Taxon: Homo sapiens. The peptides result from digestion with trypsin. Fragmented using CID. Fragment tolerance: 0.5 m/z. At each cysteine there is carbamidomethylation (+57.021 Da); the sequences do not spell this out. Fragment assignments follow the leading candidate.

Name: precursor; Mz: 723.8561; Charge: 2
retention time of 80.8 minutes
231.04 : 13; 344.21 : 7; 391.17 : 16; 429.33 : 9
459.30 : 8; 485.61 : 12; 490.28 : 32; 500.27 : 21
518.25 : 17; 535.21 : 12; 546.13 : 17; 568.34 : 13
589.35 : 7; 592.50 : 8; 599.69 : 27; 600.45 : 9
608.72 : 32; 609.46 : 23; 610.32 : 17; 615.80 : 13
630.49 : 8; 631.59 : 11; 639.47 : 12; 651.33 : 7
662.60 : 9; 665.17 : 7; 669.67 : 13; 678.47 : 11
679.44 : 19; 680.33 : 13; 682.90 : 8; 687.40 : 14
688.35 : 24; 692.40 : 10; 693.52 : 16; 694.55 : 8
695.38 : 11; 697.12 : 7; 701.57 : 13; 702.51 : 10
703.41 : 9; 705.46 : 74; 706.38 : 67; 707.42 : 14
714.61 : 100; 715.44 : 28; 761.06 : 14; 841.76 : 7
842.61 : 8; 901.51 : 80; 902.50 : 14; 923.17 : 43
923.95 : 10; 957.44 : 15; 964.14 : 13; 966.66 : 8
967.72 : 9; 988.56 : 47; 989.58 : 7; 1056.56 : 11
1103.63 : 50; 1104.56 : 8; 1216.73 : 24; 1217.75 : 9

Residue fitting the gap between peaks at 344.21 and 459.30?
The spacing comes out at 115.09. That corresponds to aspartate (D), residue mass 115.03.

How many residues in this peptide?
13 residues.

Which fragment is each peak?
231.04	b2
344.21	b3
391.17	y3
459.30	b4
490.28	y4
518.25	a5
546.13	b5
589.35	y5
608.72	y11 2+
703.41	y6
714.61	prec-H2O 2+
901.51	y8
902.50	y8 13C
957.44	b9
988.56	y9
989.58	y9 13C
1056.56	b10
1103.63	y10
1104.56	y10 13C
1216.73	y11
1217.75	y11 13C

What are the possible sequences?
TEIDSPTNVVTDR
Match confidence: 99%

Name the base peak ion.
m/z 714.61 = prec-H2O 2+; the whole peptide after loss of water.